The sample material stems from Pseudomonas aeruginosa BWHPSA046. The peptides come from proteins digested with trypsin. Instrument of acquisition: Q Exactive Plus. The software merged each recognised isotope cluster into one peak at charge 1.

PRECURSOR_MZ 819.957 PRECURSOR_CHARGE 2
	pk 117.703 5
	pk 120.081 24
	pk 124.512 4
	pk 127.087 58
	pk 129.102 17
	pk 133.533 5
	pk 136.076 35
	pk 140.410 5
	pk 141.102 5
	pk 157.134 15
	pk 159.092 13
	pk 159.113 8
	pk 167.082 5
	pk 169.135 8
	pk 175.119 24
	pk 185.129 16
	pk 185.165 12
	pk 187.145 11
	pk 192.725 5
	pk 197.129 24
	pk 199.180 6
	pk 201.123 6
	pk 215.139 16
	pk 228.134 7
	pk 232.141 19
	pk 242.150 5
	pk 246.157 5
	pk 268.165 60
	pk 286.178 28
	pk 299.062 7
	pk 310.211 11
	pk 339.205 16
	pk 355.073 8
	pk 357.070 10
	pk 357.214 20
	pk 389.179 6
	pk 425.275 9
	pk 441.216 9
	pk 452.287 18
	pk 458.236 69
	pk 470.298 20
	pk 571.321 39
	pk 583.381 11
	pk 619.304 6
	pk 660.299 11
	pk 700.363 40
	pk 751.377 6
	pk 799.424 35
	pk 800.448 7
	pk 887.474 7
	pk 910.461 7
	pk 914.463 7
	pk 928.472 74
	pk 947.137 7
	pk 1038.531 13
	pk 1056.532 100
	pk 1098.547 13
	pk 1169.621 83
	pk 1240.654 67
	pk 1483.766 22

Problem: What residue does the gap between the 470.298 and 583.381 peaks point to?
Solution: Spacing 113.083 -> leucine or isoleucine (L/I), residue mass 113.084.

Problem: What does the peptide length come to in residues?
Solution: The peptide has 15 residues.

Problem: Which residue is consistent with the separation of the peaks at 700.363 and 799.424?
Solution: They sit 99.061 apart, and that matches valine (V) (residue mass 99.068).

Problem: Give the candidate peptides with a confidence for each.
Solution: LTALALQEVELPEGR
Posterior probability: 99%
Lower-ranked matches: none close

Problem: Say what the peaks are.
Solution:
175.119: y1
232.141: y2
458.236: y4
571.321: y5
700.363: y6
799.424: y7
928.472: y8
1056.532: y9
1169.621: y10
1240.654: y11
215.139: b2
286.178: b3
470.298: b5
583.381: b6
910.461: y8-H2O
1038.531: y9-H2O
197.129: b2-H2O
268.165: b3-H2O
452.287: b5-H2O
187.145: a2
157.134: internal AL-CO
185.129: internal AL
242.150: internal LQ
357.214: internal TALA